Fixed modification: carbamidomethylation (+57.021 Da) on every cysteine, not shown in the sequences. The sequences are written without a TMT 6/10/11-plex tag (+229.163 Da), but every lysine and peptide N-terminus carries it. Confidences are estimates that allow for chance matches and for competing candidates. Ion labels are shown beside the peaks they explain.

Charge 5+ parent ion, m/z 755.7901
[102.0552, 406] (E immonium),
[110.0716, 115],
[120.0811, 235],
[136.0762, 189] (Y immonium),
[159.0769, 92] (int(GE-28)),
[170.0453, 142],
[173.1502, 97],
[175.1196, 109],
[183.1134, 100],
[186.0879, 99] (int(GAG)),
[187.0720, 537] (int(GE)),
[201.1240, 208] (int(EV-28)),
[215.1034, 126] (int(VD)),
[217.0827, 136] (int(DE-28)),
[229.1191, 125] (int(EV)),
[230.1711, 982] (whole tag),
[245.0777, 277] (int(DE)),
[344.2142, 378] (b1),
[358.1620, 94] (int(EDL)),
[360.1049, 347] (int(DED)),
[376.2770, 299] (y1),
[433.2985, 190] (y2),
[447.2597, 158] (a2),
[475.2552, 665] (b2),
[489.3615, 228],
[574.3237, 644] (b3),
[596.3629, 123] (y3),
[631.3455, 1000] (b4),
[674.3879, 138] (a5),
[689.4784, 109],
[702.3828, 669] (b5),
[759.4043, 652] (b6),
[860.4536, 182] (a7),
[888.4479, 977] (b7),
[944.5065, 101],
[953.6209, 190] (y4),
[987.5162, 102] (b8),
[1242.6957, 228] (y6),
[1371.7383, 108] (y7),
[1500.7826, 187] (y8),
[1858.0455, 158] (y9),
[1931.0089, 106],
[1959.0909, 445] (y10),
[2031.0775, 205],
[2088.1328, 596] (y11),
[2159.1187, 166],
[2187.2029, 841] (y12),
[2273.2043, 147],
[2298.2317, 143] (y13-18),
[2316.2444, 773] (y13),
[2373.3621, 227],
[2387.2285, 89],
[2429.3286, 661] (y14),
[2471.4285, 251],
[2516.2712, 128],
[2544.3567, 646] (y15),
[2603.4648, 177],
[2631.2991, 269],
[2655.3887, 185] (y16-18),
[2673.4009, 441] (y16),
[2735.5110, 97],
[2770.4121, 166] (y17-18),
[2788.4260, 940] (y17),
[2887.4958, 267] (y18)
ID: NMVGAGEVDEDLEVETKEECEKYGK (high, 99%)
PTMs: only the fixed ones; Calculated mass: 3773.9151 Da; Share of listed intensity explained: 84%; Cleavages seen: 23 of 24; Species: Homo sapiens; Measured neutral mass: 3773.914 Da; Order not shown by the fragments: C20-E21

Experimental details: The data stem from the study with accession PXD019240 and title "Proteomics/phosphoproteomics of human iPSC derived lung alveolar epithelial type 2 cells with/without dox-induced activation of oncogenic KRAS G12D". Biological source: Homo sapiens. The sample: strain: iPSC line with NKX2-1 GFP and SFTPC tdTomato reporters; material: iPSC-derived alveolar epithelial type 2 cells; genotype: doxycycline-inducible KRAS G12D in AAVS1; extract: whole proteome; tmt mix: doxycycline vs vehicle. Proteins were cut into peptides with trypsin. The mass spectrometer was Q Exactive HF-X. Multiply charged fragments may be listed at their singly charged m/z, since the data were charge-deconvoluted.